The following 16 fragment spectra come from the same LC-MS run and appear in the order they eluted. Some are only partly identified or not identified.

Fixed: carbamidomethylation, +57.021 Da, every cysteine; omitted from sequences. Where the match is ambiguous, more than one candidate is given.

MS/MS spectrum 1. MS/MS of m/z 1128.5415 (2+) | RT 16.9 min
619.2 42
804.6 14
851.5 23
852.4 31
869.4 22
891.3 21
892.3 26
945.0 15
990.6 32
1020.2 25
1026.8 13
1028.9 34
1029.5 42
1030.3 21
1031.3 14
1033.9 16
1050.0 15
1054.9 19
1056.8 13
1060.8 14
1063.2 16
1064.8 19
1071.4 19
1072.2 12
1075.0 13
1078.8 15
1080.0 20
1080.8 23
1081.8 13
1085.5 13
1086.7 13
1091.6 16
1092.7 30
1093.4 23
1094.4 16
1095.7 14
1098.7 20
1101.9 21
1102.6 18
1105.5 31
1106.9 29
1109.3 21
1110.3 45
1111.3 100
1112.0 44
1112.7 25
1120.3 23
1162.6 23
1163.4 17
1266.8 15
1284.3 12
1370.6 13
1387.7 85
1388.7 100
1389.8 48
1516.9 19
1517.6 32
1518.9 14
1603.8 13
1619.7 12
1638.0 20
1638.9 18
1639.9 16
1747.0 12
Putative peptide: EAPAAATKEPQGDVSNAPSNSSK
Posterior probability: 0.90
Close rivals: none
Chemical formula: C92H150N28O38; Mass error: +0.8 ppm; Explained intensity: 28%; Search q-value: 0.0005
Marked peaks: y6 619.2 | y8 +NA 804.6 | y9 +S 891.3 | y10 +V 990.6 | y11 +D 1105.5 | y12 +G 1162.6 | y14 +PQ 1387.7 | y15 +E 1516.9 | y21^2 1028.9 | b9 869.4 | b13 1266.8 | y14-NH3 1370.6 | b9-H2O 851.5 | b9-NH3 852.4 | b17-H2O 1619.7 | y12+i 1163.4

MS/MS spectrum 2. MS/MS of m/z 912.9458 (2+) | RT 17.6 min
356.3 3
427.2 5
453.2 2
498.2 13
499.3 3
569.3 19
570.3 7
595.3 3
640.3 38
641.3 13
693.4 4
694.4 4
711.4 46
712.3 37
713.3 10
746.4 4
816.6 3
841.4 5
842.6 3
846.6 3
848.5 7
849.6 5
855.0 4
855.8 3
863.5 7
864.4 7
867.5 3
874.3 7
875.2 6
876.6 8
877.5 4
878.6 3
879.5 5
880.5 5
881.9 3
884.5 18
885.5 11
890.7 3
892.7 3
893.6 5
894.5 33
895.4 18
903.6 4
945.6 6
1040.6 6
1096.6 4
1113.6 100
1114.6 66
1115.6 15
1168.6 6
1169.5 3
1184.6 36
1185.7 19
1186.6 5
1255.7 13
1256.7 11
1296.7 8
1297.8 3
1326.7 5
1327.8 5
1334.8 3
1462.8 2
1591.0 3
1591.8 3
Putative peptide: SAAAEVGAGAGAAGGHEATAAK
Posterior probability: 0.60
Close rivals: none of these 0.40
Marked peaks: y9 841.4 | y12 +GAA 1040.6 | y14 +GA 1168.6 | y16 +GA 1296.7 | y10-H2O 894.5 | b7-NH3 569.3 | b7-NH3+i 570.3 | y14+i 1169.5 | y16+i 1297.8

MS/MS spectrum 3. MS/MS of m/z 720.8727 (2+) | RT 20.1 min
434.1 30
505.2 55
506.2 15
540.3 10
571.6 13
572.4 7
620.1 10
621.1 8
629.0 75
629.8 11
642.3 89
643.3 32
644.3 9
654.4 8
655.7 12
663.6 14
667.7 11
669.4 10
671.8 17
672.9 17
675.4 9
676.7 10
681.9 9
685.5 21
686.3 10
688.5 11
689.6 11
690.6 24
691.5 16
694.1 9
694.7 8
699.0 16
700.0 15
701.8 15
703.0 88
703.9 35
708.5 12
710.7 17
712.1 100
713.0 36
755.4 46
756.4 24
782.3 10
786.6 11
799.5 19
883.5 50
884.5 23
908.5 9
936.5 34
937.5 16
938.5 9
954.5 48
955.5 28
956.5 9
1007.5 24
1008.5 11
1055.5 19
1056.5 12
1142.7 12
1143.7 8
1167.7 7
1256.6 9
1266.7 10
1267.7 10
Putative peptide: AINSTAQLHACVR
Posterior probability: 0.99
Close rivals: none
Chemical formula: C59H101N21O19S; Mass error: +0.4 ppm; Explained intensity: 62%; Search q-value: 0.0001
Marked peaks: y3 +CVR 434.1 | y4 +A 505.2 | y5 +H 642.3 | y6 +L 755.4 | y7 +Q 883.5 | y8 +A 954.5 | y9 +T 1055.5 | y10 +S 1142.7 | y11 +N 1256.6 | y11^2 629.0 | y12^2 +I 685.5 | b8 799.5 | b9 +H 936.5 | b10 +A 1007.5 | b11 +C 1167.7 | b12 +V 1266.7 | b6-H2O 540.3 | b7-NH3 669.4 | b8-NH3 782.3 | a9 908.5 | precursor-H2O^2 712.1 | y4+i 506.2 | y5+i 643.3 | y6+i 756.4 | y7+i 884.5 | y8+i 955.5 | b10+i 1008.5 | y9+i 1056.5 | y10+i 1143.7 | b12+i 1267.7

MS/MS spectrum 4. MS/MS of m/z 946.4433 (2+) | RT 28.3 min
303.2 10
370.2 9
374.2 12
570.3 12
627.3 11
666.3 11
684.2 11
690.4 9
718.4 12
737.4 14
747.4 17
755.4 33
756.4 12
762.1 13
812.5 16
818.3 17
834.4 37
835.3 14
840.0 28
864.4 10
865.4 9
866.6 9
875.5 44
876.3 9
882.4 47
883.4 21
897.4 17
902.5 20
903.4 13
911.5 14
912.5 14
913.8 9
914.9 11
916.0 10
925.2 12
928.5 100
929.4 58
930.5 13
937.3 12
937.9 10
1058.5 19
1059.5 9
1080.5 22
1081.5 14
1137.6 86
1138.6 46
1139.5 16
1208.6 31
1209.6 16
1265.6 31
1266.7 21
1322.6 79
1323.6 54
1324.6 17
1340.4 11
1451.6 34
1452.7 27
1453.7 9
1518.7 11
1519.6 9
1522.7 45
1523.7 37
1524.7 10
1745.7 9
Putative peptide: AAAGVAEGGAGMDSGGSTAGGLK
Posterior probability: 0.99
Close rivals: none
Chemical formula: C75H126N24O31S; Mass error: -1.1 ppm; Explained intensity: 64%; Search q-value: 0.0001
Marked peaks: y4 374.2 | y8 690.4 | y9 +G 747.4 | y10 +S 834.4 | y12 +MD 1080.5 | y13 +G 1137.6 | y14 +A 1208.6 | y15 +G 1265.6 | y16 +G 1322.6 | y17 +E 1451.6 | y18 +A 1522.7 | y18^2 762.1 | y20^2 +GV 840.0 | y21^2 +A 875.5 | b5 370.2 | b7 +AE 570.3 | b8 +G 627.3 | b9 +G 684.2 | b10 +A 755.4 | b11 +G 812.5 | b13 +MD 1058.5 | b19 1518.7 | b22 +GGL 1745.7 | b9-H2O 666.3 | b10-H2O 737.4 | precursor-H2O^2 937.3 | b10+i 756.4 | y10+i 835.3 | b13+i 1059.5 | y12+i 1081.5 | y13+i 1138.6 | y14+i 1209.6 | y15+i 1266.7 | y16+i 1323.6 | y17+i 1452.7 | b19+i 1519.6 | y18+i 1523.7

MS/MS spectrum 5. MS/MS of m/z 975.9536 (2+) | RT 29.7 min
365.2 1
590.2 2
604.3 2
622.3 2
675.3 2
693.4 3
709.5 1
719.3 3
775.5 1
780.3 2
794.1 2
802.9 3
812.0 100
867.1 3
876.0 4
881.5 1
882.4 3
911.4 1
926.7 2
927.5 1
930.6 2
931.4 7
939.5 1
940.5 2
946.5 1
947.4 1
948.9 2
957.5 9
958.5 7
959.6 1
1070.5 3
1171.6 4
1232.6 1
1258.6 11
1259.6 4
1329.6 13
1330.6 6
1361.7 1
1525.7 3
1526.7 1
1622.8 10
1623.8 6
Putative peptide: EAQPPVASTTSYEQAESR
Posterior probability: 0.99
Close rivals: none
Chemical formula: C81H127N23O33; Mass error: -2.1 ppm; Explained intensity: 78%; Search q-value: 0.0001
Marked peaks: y6 719.3 | y7 +Y 882.4 | y9 +TS 1070.5 | y10 +T 1171.6 | y11 +S 1258.6 | y12 +A 1329.6 | y14 +PV 1525.7 | y15 +P 1622.8 | y15^2 812.0 | y16^2 +Q 876.0 | b7 693.4 | b9 +ST 881.5 | b12 +TSY 1232.6 | b13 +E 1361.7 | y15-H2O^2 802.9 | y16-H2O^2 867.1 | b7-H2O 675.3 | y11+i 1259.6 | y12+i 1330.6 | y14+i 1526.7 | y15+i 1623.8

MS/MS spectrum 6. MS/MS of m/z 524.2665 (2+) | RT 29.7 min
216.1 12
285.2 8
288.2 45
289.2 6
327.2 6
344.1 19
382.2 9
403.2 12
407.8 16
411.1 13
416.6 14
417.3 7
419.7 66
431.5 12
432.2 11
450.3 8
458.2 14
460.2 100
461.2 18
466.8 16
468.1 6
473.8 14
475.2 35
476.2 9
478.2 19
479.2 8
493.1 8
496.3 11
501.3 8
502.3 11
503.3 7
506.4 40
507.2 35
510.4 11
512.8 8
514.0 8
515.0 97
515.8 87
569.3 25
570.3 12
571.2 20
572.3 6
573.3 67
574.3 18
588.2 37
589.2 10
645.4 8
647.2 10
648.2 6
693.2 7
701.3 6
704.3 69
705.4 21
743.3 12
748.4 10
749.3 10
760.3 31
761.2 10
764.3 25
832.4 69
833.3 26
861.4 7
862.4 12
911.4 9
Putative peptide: TNQMLGDIR
Posterior probability: 0.99
Close rivals: none
Chemical formula: C42H74N14O15S; Mass error: +0.5 ppm; Explained intensity: 57%; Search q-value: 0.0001
Marked peaks: y2 +IR 288.2 | y3 +D 403.2 | y4 +G 460.2 | y5 +L 573.3 | y6 +M 704.3 | y7 +Q 832.4 | y8^2 +N 473.8 | b2 +TN 216.1 | b3 +Q 344.1 | b4 +M 475.2 | b5 +L 588.2 | b6 +G 645.4 | b7 +D 760.3 | b3-NH3 327.2 | b4-NH3 458.2 | b5-NH3 571.2 | b7-NH3 743.3 | precursor-H2O^2 515.0 | y4+i 461.2 | b4+i 476.2 | b5-NH3+i 572.3 | y5+i 574.3 | b5+i 589.2 | y6+i 705.4 | b7+i 761.2 | y7+i 833.3

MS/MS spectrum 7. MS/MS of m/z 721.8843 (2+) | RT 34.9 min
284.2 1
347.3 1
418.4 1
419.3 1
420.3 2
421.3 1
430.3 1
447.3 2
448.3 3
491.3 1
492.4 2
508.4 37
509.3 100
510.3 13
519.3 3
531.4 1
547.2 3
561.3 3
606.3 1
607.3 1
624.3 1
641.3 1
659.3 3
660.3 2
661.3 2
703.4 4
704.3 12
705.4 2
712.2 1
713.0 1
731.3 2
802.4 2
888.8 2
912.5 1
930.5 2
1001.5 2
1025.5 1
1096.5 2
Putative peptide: VAAAEAQAAELATAR
Posterior probability: 0.90
Close rivals: none
Chemical formula: C60H103N19O22; Mass error: +1.1 ppm; Explained intensity: 5%; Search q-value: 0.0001
Marked peaks: y5 531.4 | y7 +AE 731.3 | y8 +A 802.4 | b7 641.3 | b11 1025.5 | b12 +A 1096.5 | y10-H2O^2 492.4

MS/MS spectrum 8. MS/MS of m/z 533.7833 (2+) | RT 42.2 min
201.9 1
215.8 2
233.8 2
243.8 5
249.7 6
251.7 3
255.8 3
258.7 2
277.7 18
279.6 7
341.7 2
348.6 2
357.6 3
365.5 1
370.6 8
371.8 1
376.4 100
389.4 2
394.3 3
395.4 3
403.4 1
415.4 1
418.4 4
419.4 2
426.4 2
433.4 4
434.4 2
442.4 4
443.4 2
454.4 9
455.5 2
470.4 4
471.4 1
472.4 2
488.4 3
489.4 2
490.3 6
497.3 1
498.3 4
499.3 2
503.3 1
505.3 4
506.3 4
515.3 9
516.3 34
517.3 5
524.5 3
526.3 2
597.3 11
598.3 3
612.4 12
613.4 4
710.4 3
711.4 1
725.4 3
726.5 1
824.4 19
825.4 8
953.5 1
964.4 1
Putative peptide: LENIAMTFK
Posterior probability: 0.90
Close rivals: none
Chemical formula: C48H79N11O14S; Mass error: -0.8 ppm; Explained intensity: 15%; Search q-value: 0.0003
Marked peaks: y5 597.3 | y6 +I 710.4 | y7 +N 824.4 | b4 470.4 | a4 442.4 | b4+i 471.4 | y5+i 598.3 | y6+i 711.4 | y7+i 825.4

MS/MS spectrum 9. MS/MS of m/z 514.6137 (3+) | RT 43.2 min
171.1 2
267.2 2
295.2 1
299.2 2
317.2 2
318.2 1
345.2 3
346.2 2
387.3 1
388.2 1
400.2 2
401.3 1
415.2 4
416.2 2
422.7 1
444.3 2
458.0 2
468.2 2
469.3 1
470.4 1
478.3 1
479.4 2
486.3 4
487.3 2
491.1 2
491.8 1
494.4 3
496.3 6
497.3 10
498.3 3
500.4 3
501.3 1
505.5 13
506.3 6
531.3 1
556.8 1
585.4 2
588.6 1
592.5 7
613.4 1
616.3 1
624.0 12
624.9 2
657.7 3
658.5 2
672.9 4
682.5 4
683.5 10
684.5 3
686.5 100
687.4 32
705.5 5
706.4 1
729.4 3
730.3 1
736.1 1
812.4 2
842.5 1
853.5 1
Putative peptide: AVGMAQFALAQGIHK
Posterior probability: 0.90
Close rivals: none
Chemical formula: C69H112N20O18S; Mass error: +0.6 ppm; Explained intensity: 40%; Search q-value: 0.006
Marked peaks: y11^2 592.5 | y13^2 +GM 686.5 | y14^3 +V 491.1 | b7 705.5 | y2-NH3 267.2 | b7+i 706.4

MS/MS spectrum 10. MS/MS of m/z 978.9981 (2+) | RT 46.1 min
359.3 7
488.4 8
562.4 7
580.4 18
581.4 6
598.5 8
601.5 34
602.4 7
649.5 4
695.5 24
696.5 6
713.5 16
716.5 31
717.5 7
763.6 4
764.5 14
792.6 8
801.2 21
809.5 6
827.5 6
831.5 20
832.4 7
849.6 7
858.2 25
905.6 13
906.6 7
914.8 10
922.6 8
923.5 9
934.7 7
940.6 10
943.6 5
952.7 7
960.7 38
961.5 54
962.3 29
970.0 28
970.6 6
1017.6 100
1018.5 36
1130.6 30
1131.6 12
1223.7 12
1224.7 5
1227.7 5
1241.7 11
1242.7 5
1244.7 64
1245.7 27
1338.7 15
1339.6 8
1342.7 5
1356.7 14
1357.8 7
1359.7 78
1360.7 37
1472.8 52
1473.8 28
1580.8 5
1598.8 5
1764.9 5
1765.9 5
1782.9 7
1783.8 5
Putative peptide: ELNKLDNLGEDDIEAIR
Posterior probability: 0.99
Close rivals: none
Chemical formula: C82H137N23O32; Mass error: +0.8 ppm; Explained intensity: 84%; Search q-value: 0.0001
Marked peaks: y3 +AIR 359.3 | y4 +E 488.4 | y5 +I 601.5 | y6 +D 716.5 | y7 +D 831.5 | y8 +E 960.7 | y9 +G 1017.6 | y10 +L 1130.6 | y11 +N 1244.7 | y12 +D 1359.7 | y13 +L 1472.8 | y14^2 +K 801.2 | y15^2 +N 858.2 | y16^2 +L 914.8 | b5 598.5 | b6 +D 713.5 | b7 +N 827.5 | b8 +L 940.6 | b11 +GED 1241.7 | b12 +D 1356.7 | b14 +IE 1598.8 | b16 +AI 1782.9 | y8-NH3 943.6 | y11-NH3 1227.7 | y12-NH3 1342.7 | y16-H2O^2 905.6 | b5-H2O 580.4 | b6-H2O 695.5 | b7-H2O 809.5 | b8-H2O 922.6 | b8-NH3 923.5 | b11-H2O 1223.7 | b12-H2O 1338.7 | b14-H2O 1580.8 | b16-H2O 1764.9 | b16-NH3 1765.9 | precursor-H2O^2 970.0 | y5+i 602.4 | y6+i 717.5 | y7+i 832.4 | y9+i 1018.5 | y10+i 1131.6 | b11+i 1242.7 | y11+i 1245.7 | b12+i 1357.8 | y12+i 1360.7 | y13+i 1473.8 | b16+i 1783.8

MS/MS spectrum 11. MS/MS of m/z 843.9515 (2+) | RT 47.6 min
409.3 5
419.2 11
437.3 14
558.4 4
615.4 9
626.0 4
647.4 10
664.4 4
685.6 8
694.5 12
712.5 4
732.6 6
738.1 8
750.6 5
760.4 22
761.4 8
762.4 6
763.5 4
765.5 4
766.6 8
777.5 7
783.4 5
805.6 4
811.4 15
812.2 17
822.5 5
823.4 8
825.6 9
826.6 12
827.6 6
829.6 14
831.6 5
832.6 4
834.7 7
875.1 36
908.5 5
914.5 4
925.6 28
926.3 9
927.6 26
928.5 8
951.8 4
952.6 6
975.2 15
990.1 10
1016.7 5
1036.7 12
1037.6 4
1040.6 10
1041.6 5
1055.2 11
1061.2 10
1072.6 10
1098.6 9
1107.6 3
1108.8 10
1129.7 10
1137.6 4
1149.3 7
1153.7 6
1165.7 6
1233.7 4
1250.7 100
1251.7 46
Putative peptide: [Acetyl]-AVSHPLLSPQGPWQK
Posterior probability: 0.99
Close rivals: none
Chemical formula: C78H119N21O21; Mass error: -0.3 ppm; Explained intensity: 52%; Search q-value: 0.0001
Marked peaks: y4 558.4 | y5 +G 615.4 | y8 +SPQ 927.6 | y9 +L 1040.6 | y10 +L 1153.7 | y11 +P 1250.7 | y11^2 626.0 | y12^2 +H 694.5 | y13^2 +S 738.1 | b4 437.3 | b6 +PL 647.4 | b7 +L 760.4 | b10 +SPQ 1072.6 | b11 +G 1129.7 | y7-H2O 822.5 | y7-NH3 823.4 | y11-NH3 1233.7 | b4-H2O 419.2 | b8-H2O 829.6 | a4 409.3 | a7 732.6 | b7+i 761.4 | y8+i 928.5 | y9+i 1041.6 | y11+i 1251.7

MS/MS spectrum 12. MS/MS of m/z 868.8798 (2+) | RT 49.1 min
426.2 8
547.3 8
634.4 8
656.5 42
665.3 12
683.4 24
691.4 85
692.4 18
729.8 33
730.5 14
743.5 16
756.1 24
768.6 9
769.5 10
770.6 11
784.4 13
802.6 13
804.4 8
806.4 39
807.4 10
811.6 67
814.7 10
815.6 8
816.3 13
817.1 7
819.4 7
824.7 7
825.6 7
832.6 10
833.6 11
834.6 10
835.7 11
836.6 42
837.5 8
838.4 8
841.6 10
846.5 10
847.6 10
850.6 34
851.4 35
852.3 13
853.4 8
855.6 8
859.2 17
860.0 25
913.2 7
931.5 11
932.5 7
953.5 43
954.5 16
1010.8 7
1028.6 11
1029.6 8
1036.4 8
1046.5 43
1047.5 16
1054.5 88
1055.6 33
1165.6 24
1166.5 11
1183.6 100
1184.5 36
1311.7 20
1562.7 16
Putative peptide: DYFKETFDGSWADR
Posterior probability: 0.99
Close rivals: none
Chemical formula: C79H105N19O26; Mass error: -1.6 ppm; Explained intensity: 66%; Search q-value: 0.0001
Marked peaks: y4 547.3 | y5 +S 634.4 | y6 +G 691.4 | y7 +D 806.4 | y8 +F 953.5 | y9 +T 1054.5 | y10 +E 1183.6 | y11 +K 1311.7 | y11^2 656.5 | y12^2 +F 729.8 | y13^2 +Y 811.6 | b3 +DYF 426.2 | b5 +KE 683.4 | b6 +T 784.4 | b7 +F 931.5 | b8 +D 1046.5 | b13 1562.7 | y9-H2O 1036.4 | y10-H2O 1165.6 | y13-H2O^2 802.6 | b5-H2O 665.3 | precursor-H2O^2 860.0 | y6+i 692.4 | y7+i 807.4 | b7+i 932.5 | y8+i 954.5 | b8+i 1047.5 | y9+i 1055.6 | y10+i 1184.5

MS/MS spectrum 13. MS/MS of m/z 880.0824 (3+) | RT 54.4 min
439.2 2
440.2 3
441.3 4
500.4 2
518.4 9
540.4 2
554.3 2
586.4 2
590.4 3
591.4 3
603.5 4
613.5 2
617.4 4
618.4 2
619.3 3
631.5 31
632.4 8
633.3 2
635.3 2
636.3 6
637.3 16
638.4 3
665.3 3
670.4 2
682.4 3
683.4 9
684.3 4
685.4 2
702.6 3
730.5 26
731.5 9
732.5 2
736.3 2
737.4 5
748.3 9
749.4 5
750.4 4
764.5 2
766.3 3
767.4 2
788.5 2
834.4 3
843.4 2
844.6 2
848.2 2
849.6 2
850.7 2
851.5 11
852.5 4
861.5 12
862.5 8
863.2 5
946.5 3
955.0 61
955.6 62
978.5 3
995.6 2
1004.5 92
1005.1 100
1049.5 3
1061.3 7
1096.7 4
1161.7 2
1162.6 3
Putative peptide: GFELAIVPSPNQDNPLM[Oxidation]DGYTTDK
Posterior probability: 0.90
Close rivals: none
Chemical formula: C115H176N28O41S; Mass error: -0.6 ppm; Explained intensity: 41%; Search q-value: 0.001
Marked peaks: y8 946.5 | y17^2 955.0 | y18^2 +V 1004.5 | y20^2 +AI 1096.7 | b5 518.4 | b6 +I 631.5 | b7 +V 730.5 | y13-H2O^2 748.3 | b6+i 632.4 | b7+i 731.5

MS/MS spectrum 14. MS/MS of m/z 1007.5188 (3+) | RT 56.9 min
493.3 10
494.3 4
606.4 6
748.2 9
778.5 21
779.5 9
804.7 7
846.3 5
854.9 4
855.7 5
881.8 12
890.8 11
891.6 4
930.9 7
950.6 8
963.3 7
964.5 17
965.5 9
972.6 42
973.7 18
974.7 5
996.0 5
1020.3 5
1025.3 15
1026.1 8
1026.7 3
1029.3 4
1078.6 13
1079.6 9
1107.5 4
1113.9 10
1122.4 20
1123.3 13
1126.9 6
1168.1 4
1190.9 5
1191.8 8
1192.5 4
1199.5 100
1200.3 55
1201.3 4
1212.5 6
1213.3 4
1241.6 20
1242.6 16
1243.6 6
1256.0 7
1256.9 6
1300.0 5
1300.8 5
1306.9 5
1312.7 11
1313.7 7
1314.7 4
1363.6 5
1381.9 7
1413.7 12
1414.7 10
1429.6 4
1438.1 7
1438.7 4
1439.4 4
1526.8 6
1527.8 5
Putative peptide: LRPYLDTLPGPDGVLTAYNWPEEYIK
Posterior probability: 0.90
Close rivals: none
Chemical formula: C142H210N32O41; Mass error: +0.5 ppm; Explained intensity: 44%; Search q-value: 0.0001
Marked peaks: y6 778.5 | y7 +W 964.5 | y8 +N 1078.6 | y9 +Y 1241.6 | y10 +A 1312.7 | y11 +T 1413.7 | y12 +L 1526.8 | y18^2 1025.3 | b8 972.6 | b14^2 748.2 | b17^2 +LTA 890.8 | b19^2 +YN 1029.3 | b20^2 +W 1122.4 | b17-H2O^2 881.8 | y6+i 779.5 | y7+i 965.5 | b8+i 973.7 | y8+i 1079.6 | y9+i 1242.6 | y10+i 1313.7 | y11+i 1414.7 | y12+i 1527.8

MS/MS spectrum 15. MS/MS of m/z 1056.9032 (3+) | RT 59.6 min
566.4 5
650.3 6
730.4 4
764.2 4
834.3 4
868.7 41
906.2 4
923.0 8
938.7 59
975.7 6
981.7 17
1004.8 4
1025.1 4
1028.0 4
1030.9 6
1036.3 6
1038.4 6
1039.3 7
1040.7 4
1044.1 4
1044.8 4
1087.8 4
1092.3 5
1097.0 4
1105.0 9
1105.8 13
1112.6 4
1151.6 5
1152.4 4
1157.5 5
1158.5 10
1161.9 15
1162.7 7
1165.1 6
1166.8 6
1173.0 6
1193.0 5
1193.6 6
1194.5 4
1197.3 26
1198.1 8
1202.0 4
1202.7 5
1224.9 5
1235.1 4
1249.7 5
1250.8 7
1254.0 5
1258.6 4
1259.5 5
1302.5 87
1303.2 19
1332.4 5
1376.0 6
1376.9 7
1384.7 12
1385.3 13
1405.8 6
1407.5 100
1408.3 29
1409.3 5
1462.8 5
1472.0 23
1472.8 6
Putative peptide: ILEPLPIALDSYFQQNILLEKPQDNTR
Posterior probability: 0.90
Close rivals: none
Chemical formula: C144H230N36O44; Mass error: +0.3 ppm; Explained intensity: 53%; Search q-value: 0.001
Marked peaks: y6 730.4 | y18^2 1105.0 | y19^2 +L 1161.9 | y20^2 +A 1197.3 | y22^2 +PI 1302.5 | y22^3 868.7 | y24^2 +PL 1407.5 | y24^3 938.7 | y25^2 +E 1472.0 | y25^3 981.7 | b5 566.4

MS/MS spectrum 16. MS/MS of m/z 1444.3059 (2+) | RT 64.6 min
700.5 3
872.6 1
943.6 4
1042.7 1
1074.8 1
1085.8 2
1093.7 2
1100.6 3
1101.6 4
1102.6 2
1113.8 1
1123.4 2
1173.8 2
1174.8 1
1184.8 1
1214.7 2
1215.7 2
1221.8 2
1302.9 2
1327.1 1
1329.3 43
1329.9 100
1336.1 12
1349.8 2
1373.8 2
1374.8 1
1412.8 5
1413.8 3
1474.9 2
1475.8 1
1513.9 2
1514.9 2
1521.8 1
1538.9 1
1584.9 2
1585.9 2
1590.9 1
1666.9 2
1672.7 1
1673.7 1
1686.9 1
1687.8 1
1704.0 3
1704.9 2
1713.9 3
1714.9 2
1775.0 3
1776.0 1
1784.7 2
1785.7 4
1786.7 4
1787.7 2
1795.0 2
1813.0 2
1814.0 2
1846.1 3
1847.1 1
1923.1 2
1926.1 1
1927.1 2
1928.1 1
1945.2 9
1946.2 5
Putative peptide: VLQSPLGAQAGAGAGAQLLAAVATAGLAQLQA
Posterior probability: 0.90
Close rivals: none
Chemical formula: C126H215N37O40; Mass error: +1.6 ppm; Explained intensity: 30%; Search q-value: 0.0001
Marked peaks: y7 700.5 | y10 +ATA 943.6 | y11 +V 1042.7 | y13 +AA 1184.8 | y20 1795.0 | b16 1349.8 | b18 +QL 1590.9 | b19 +L 1704.0 | b20 +A 1775.0 | b21 +A 1846.1 | b22 +V 1945.2 | y30-H2O^2 1329.3 | b19+i 1704.9 | b20+i 1776.0 | b21+i 1847.1 | b22+i 1946.2

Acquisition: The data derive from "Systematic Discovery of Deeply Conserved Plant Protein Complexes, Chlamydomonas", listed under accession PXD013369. Species of origin: Chlamydomonas reinhardtii. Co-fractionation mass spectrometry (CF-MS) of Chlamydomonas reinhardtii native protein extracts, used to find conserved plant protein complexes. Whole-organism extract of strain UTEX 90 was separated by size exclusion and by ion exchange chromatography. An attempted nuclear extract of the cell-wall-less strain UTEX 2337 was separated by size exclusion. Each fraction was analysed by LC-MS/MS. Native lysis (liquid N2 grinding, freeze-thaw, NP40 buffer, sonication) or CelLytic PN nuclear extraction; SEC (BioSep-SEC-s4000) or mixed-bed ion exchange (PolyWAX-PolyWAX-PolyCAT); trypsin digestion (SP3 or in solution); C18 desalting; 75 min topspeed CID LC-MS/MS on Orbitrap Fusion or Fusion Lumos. Sample conditions: run type: fraction series; material: whole cells; fraction: 50. enzyme=trypsin. Fragmentation = CID. The fragment scans are low resolution (about ±0.5 m/z).